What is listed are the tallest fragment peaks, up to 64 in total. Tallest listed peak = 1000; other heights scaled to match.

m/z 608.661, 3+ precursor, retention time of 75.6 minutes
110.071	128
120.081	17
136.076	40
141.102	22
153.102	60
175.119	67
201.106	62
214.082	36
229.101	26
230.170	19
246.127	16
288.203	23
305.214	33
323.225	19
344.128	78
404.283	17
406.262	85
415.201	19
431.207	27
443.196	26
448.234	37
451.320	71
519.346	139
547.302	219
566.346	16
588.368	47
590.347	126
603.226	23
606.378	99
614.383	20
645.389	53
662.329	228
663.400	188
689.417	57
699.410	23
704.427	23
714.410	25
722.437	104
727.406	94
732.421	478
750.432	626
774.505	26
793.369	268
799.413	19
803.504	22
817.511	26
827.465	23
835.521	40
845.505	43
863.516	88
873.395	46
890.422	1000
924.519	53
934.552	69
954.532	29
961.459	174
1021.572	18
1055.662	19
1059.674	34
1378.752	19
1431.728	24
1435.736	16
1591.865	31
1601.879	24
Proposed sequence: [TMTpro]-TLSGSIAPMDVC[Carbamidomethyl]IR 0.99
Elemental formula: C71[13C]7H135N19[15N]2O24S2 | Theoretical neutral mass: 1822.9606 Da | Explained intensity: 78% | Bonds covered: 13 of 13 | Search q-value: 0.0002 | From protein: N-acetylglucosamine-6-phosphate deacetylase (Amdhd2, Q5BJY6) | Protein's organism: Rattus norvegicus | Observed mass: 1822.961 Da | Stretches of unproven order: none
Explained peaks: y1 175.12; internal PM-CO 201.11; internal PM 229.10; y2 288.20; intact tag 305.21; internal PMD 344.13; b1 406.26; y3-NH3 431.21; internal PMDV 443.20; y3 448.23; b2 519.35; y4 547.30; b3-H2O 588.37; internal PMDVC[Carbamidomethyl] 603.23; b3 606.38; b4-H2O 645.39; y5 662.33; b4 663.40; a5 722.44; b5-H2O 732.42; b5 750.43; y6 793.37; a6 835.52; b6-H2O 845.51; b6 863.52; y7-NH3 873.40; y7 890.42; b7 934.55; y8 961.46

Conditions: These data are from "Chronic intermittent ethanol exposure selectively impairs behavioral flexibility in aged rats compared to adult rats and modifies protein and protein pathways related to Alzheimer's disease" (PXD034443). Sample origin: Rattus norvegicus. Conditions of this sample: material: hippocampus; time: aged (70 weeks old at start); tmt mix: ethanol gavage and water gavage rats; fraction: 6. Proteolytic enzyme: trypsin. Instrument = Q Exactive HF.